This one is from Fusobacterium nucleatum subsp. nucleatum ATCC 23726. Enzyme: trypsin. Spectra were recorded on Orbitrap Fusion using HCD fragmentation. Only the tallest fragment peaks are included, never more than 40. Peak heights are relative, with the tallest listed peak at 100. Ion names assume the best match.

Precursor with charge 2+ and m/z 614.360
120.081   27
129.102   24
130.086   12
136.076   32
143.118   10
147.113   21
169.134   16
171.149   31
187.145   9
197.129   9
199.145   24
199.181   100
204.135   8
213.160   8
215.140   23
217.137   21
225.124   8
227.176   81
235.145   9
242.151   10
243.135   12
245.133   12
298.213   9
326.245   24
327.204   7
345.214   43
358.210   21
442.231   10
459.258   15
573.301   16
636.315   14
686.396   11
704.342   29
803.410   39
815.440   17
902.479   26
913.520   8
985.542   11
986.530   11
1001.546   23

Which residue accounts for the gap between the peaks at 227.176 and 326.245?
gap=99.069; residue=valine (V); residue mass=99.068

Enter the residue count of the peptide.
11 amino acid residues.

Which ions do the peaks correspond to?
147.113: y1 +K, 345.214: y3 +PT, 459.258: y4 +N, 573.301: y5 +N, 704.342: y6 +M, 803.410: y7 +V, 902.479: y8 +V, 1001.546: y9 +V, 227.176: b2 +LI, 326.245: b3 +V, 129.102: y1-H2O, 130.086: y1-NH3, 327.204: y3-H2O, 442.231: y4-NH3, 199.181: a2, 171.149: internal-VV-CO, 199.145: internal-VV, 213.160: internal-IV, 298.213: internal-VVV

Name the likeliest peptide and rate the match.
LIVVVMNNPTK
Assignment confidence: very high
Competing matches: none close

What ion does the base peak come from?
Peak m/z 199.181 -> a2: the first 2 residues (LI), charge 1+, minus CO.

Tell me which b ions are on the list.
b2 and b3.

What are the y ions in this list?
y1, y3, y4, y5, y6, y7, y8 and y9.

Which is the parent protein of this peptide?
Phosphopantetheine adenylyltransferase (coaD, Q8RGX1), residues 31 to 41.